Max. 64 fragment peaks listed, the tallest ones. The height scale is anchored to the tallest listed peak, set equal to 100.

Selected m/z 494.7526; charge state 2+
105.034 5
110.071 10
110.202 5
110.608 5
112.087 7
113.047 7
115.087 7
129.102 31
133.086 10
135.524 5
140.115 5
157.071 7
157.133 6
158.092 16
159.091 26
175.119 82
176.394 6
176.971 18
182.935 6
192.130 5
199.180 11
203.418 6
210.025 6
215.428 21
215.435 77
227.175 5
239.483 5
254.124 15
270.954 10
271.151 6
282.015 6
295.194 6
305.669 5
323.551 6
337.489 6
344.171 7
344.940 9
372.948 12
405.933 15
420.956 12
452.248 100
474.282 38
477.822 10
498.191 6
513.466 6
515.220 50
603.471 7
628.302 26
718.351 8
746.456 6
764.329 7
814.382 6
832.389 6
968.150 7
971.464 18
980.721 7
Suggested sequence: NREDLWR
ID confidence: highly likely, 90%
Next best: none in contention
Cleavages seen: 4 of 6 | Residues the ladder does not order: N1-R2, E3-D4
Ion assignments:
105.034 5 ?
110.071 10 ?
110.202 5 ?
110.608 5 ?
112.087 7 imm. R-NH3
113.047 7 ?
115.087 7 ?
129.102 31 ?
133.086 10 ?
135.524 5 ?
140.115 5 ?
157.071 7 ?
157.133 6 ?
158.092 16 y1-NH3
159.091 26 imm. W
175.119 82 y1
176.394 6 ?
176.971 18 ?
182.935 6 ?
192.130 5 ?
199.180 11 ?
203.418 6 ?
210.025 6 ?
215.428 21 ?
215.435 77 ?
227.175 5 ?
239.483 5 ?
254.124 15 b2-NH3
270.954 10 ?
271.151 6 b2
282.015 6 ?
295.194 6 ?
305.669 5 ?
323.551 6 ?
337.489 6 ?
344.171 7 y2-NH3
344.940 9 ?
372.948 12 ?
405.933 15 ?
420.956 12 ?
452.248 100 ?
474.282 38 y3
477.822 10 ?
498.191 6 b4-NH3
513.466 6 ?
515.220 50 b4
603.471 7 ?
628.302 26 b5
718.351 8 y5
746.456 6 ?
764.329 7 ?
814.382 6 b6
832.389 6 ?
968.150 7 ?
971.464 18 ?
980.721 7 ?

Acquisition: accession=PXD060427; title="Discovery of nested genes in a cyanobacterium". Organism(s): Synechocystis sp. PCC 6803. Experimental condition: strain: PCC 6803 wild type; material: cells; genotype: wild type carrying rhamnose-inducible FLAG-tagged protein plasmid; medium: CD medium, high-density cultivation; time: 24 h after rhamnose induction; extract: anti-FLAG co-immunoprecipitation eluate. Peptides were produced with trypsin as the protease. The instrument used was Q Exactive HF. Fragments with a clear isotope pattern were recalculated as singly charged ions.